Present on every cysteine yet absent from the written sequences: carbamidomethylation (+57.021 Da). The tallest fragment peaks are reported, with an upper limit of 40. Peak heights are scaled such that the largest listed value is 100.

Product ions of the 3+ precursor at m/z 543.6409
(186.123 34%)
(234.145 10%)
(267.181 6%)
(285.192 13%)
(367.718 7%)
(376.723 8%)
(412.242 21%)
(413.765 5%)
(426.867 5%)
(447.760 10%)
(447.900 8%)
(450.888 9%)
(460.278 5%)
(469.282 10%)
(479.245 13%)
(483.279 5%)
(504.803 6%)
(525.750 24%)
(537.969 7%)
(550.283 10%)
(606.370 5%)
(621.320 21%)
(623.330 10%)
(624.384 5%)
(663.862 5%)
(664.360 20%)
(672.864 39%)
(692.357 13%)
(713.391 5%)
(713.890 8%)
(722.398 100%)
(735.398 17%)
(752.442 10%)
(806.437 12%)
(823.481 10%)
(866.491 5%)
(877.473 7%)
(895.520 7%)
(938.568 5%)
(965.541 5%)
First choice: VVRPATQAAASSASKGK (strong)
Explained intensity: 37%; Backbone bonds with an ion: 6 of 16; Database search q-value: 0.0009; Species: Chaetomium thermophilum; Neutral mass: 1627.901 Da; Peptide ends: one end was not made by the enzyme
Peak assignments: 186.12 is y2-H2O | 412.24 is b8++ | 664.36 is y7 | 735.40 is y8 | 806.44 is y9 | 447.76 is b9++ | 752.44 is b7 | 823.48 is b8 | 713.89 is b15++ 13C | 376.72 is b7++ | 537.97 is parent-NH3+++ | 877.47 is y10 | 367.72 is b7-H2O++ | 606.37 is b6-H2O | 713.39 is b15++ | 624.38 is b6 | 483.28 is b10++

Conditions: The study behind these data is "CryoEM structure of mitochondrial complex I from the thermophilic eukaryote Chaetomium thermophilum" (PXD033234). The biological material was derived from Thermochaetoides thermophila. Experimental condition: material: purified mitochondrial complex I. Protease for the digest: trypsin. MS2 spectra: HCD, acquired on Orbitrap Fusion Lumos.